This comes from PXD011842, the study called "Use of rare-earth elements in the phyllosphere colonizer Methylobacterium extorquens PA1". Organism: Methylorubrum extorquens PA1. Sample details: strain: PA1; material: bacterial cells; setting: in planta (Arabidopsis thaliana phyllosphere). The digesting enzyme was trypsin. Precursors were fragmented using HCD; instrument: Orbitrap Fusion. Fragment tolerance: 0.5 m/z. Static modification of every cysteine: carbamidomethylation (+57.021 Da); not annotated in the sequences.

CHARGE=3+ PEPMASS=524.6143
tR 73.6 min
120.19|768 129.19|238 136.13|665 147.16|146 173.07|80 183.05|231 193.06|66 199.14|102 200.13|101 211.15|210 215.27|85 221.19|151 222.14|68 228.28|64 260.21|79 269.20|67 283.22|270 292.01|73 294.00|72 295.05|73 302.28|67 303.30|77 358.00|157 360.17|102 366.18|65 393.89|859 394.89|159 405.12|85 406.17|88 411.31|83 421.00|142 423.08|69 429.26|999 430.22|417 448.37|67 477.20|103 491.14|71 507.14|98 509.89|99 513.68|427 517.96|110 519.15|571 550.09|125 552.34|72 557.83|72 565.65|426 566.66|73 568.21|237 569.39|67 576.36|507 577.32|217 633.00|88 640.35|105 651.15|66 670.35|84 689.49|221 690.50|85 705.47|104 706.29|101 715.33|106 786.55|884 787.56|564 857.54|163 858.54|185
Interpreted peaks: 147.16 y1, 215.27 y4^2+, 576.36 y5, 689.49 y6, 786.55 y7, 857.54 y8, 221.19 b2, 292.01 b3, 568.21 b5, 715.33 b6, 411.31 y4-18, 193.06 a2, 393.89 y7^2+ or b7^2+, 429.26 y4 or y8^2+, 120.19 Imm-F, 136.13 Imm-Y, 569.39 b5 13C, 577.32 y5 13C, 690.50 y6 13C, 787.56 y7 13C
Peptide: YGAEFFAPLFPGKK
How sure: 99%
Alternatives: nothing close
Molecular formula: C79H110N16O18
Calculated monoisotopic mass: 1570.8184 Da
Mass error: +1.7 ppm
Intensity explained: 53%
Bonds covered: 9 of 13
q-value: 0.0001
Measured neutral mass: 1570.821 Da